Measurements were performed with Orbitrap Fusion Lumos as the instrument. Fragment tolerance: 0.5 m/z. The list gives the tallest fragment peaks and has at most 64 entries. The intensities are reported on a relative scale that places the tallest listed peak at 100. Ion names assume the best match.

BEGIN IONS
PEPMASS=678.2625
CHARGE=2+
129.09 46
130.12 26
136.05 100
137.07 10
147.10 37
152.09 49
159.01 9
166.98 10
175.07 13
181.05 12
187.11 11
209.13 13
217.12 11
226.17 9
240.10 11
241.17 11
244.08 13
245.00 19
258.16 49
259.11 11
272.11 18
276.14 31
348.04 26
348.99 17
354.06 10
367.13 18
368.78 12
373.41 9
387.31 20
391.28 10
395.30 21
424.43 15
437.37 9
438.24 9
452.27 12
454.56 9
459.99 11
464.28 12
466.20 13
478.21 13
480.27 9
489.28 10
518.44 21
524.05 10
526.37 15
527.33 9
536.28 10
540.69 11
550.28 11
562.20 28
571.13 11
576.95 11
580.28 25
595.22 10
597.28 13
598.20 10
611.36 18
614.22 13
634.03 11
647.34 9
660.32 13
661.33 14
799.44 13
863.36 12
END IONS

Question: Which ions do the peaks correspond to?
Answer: 147.10 is y1; 276.14 is y2; 518.44 is y4; 647.34 is y5; 187.11 is b2; 258.16 is b3; 395.30 is b4; 562.20 is b5; 129.09 is y1-H2O; 863.36 is y7-H3PO4; 240.10 is b3-H2O; 464.28 is b5-H3PO4; 611.36 is b6-H3PO4; 159.01 is a2; 367.13 is a4

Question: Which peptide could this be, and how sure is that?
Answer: ADAHS(ph)M(ox)ELEEK
ID confidence: very strong, 99%

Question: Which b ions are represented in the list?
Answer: b2, b3, b4 and b5.

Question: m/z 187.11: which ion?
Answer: m/z: 187.11 | Ion: b2 | Description: the first 2 residues (AD), charge 1+

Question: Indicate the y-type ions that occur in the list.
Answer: y1, y2, y4 and y5.

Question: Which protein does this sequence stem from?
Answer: Secretogranin-1 (Chgb, P16014), residues 216 to 226.